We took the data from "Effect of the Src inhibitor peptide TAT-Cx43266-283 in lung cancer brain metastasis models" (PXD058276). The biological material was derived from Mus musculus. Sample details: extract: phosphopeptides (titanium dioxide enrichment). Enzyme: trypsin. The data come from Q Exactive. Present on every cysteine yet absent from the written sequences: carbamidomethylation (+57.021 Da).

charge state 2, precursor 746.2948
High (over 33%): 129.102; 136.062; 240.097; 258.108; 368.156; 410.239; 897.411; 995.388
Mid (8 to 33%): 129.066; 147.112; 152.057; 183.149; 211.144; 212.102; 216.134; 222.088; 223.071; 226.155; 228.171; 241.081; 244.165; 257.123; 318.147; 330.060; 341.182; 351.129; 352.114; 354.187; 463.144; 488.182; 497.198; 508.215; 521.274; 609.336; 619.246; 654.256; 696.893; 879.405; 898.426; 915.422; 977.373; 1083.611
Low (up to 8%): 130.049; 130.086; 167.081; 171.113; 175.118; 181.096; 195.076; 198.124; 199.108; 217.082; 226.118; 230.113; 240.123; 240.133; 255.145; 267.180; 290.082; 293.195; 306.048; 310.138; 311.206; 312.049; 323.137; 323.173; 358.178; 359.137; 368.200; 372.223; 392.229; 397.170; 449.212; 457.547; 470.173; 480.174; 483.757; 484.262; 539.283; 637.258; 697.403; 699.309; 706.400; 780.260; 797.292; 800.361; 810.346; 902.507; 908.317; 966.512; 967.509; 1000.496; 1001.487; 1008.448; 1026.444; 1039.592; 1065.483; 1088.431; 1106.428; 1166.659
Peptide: (-17.03)-QQQEPTCEPS(+79.97)PK
Estimated confidence: very high, 99%
Modified residues: cyclisation to pyroglutamate on the N-terminus and phosphorylation on S10
Elemental formula: C58H91N16O26PS
Calculated monoisotopic mass: 1490.5749 Da
Source protein: High mobility group protein HMGI-C (Hmga2, P52927)
Location: 35-46
Organism: Mus musculus
Neutral mass: 1490.575 Da
Stretches of unproven order: Q1-Q2, P5-T6, P9-S10
Labelled peaks: 129.102 (y1-H2O), 130.086 (y1-NH3), 147.112 (y1), 171.113 (internal-PT-CO), 181.096 (internal-PT-H2O), 199.108 (internal-PT), 212.102 (a2), 222.088 (b2-H2O), 223.071 (b2-NH3), 226.155 (y2-H2O), 230.113 (internal-QE-CO), 240.097 (b2), 244.165 (y2), 257.123 (internal-QQ), 258.108 (internal-QE), 290.082 (internal-CE), 351.129 (b3-NH3), 359.137 (internal-PTC), 368.156 (b3), 410.239 (y4-H3PO4), 449.212 (y8-H3PO4²⁺), 480.174 (b4-NH3), 488.182 (internal-EPTC), 497.198 (b4), 508.215 (y4), 539.283 (y5-H3PO4), 619.246 (y5-H2O), 637.258 (y5), 699.309 (y6-H3PO4), 780.260 (y6-NH3), 797.292 (y6), 800.361 (y7-H3PO4), 897.411 (y8-H3PO4), 977.373 (y8-H2O), 995.388 (y8), 1026.444 (y9-H3PO4), 1106.428 (y9-H2O)